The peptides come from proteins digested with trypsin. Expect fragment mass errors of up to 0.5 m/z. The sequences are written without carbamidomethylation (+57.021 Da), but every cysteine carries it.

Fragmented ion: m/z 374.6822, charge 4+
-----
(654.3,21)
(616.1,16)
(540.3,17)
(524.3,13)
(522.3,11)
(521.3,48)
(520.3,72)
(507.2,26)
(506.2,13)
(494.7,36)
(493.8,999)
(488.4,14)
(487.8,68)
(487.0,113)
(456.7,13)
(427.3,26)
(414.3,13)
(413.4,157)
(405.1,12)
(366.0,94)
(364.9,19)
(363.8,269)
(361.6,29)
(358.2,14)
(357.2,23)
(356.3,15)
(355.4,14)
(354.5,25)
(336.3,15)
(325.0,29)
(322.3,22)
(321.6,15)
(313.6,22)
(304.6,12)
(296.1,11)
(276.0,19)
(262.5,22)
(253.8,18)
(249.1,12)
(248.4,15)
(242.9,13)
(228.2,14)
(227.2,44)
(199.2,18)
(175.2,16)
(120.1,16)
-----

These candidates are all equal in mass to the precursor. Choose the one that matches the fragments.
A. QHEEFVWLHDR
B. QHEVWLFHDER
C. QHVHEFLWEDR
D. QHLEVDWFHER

(A)
Ion matches (b and y): 14 for A, 5 for B, 4 for C and 6 for D.

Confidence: high
Peaks accounted for:
262.5: b4²⁺
325.0: y7³⁺
363.8: y5²⁺
413.4: y6²⁺
427.3: y3
487.0: y7²⁺
507.2: b4-NH3
654.3: b5-NH3